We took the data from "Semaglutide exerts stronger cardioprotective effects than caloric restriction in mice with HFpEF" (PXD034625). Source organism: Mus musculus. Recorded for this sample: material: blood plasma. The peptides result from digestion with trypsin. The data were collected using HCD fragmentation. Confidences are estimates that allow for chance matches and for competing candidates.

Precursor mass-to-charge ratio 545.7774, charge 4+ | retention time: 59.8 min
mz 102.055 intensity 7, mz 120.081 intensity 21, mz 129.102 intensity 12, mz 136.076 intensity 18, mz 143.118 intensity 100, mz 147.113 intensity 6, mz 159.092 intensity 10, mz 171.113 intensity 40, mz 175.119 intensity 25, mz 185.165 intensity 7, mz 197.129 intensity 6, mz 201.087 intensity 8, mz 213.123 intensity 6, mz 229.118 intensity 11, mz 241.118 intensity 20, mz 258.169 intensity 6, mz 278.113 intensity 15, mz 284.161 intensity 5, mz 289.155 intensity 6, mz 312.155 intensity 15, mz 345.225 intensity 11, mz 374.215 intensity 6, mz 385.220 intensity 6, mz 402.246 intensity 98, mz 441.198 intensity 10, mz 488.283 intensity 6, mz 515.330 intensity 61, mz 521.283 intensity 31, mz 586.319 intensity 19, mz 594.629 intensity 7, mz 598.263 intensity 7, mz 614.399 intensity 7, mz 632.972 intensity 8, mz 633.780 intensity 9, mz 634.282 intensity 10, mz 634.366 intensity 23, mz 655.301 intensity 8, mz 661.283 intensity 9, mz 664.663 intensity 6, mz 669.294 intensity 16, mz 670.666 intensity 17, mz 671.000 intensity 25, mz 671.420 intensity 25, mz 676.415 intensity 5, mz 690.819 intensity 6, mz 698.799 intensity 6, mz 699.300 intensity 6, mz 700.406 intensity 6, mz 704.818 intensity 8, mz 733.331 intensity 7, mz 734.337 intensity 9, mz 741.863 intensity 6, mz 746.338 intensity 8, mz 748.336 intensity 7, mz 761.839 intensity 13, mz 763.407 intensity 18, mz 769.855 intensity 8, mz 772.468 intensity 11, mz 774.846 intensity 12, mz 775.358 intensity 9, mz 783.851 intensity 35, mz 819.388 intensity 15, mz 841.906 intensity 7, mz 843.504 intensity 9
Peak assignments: 175.119 is y1 +R; 345.225 is y3 +GI; 402.246 is y4 +G; 515.330 is y5 +I; 258.169 is y5^2; 614.399 is y6 +V; 671.420 is y7 +G; 772.468 is y8 +T; 843.504 is y9 +A; 741.863 is y16^2; 841.906 is y18^2 +AE; 171.113 is b2 +AV; 385.220 is y4-NH3; 143.118 is a2; 201.087 is internal AE; 229.118 is internal LD; 102.055 is E immonium
Candidates, best first:
  AVLDVAETGTEAAAATGVIGGIR with a calcium ion in place of two protons (+37.947 Da); the site is not settled [90%]
Observed mass: 2179.080 Da